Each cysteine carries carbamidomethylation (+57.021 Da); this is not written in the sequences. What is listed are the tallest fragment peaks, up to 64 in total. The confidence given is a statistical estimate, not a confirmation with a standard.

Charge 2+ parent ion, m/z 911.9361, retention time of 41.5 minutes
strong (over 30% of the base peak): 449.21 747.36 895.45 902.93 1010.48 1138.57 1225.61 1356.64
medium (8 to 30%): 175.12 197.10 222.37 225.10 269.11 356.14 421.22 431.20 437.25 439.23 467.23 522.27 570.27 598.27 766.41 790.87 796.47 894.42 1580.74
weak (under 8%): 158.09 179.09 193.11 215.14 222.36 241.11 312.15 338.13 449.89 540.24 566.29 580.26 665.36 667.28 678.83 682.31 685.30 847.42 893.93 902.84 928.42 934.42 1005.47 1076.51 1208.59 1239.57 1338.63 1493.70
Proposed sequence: ELSHMSKDETVEYVR
Confidence: 99%
Modifications: none
Molecular formula: C77H123N21O28S
Precursor mass error: +0.5 ppm
Share of listed intensity explained: 82%
Backbone bonds with an ion: 13 of 14
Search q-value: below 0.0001
From protein: Malic enzyme (KK1_021310, A0A151UCK1)
Species: Cajanus cajan
Observed mass: 1821.858 Da
Stretches of unproven order: Y13-V14
Fragment ions: 175.12 = y(1), 437.25 = y(3), 566.29 = y(4), 665.36 = y(5), 766.41 = y(6), 895.45 = y(7), 1010.48 = y(8), 1138.57 = y(9), 1225.61 = y(10), 1356.64 = y(11), 678.83 = y(11)++, 1493.70 = y(12), 747.36 = y(12)++, 1580.74 = y(13), 790.87 = y(13)++, 847.42 = y(14)++, 467.23 = b(4), 598.27 = b(5), 685.30 = b(6), 928.42 = b(8), 158.09 = y(1)-NH3, 439.23 = y(7)-H2O++, 1338.63 = y(11)-H2O, 312.15 = b(3)-H2O, 449.21 = b(4)-H2O, 580.26 = b(5)-H2O, 667.28 = b(6)-H2O, 1239.57 = b(11)-H2O, 215.14 = a(2), 570.27 = a(5), 902.93 = parent-H2O++, 197.10 = internal SH-CO, 225.10 = internal SH, 241.11 = internal HM-CO, 269.11 = internal HM, 338.13 = internal SHM-H2O, 356.14 = internal SHM

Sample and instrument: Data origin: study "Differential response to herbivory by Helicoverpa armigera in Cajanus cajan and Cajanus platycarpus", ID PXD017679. Species of origin: Cajanus cajan. Recorded for this sample: material: leaf. enzyme=trypsin. Instrument used: Q Exactive HF.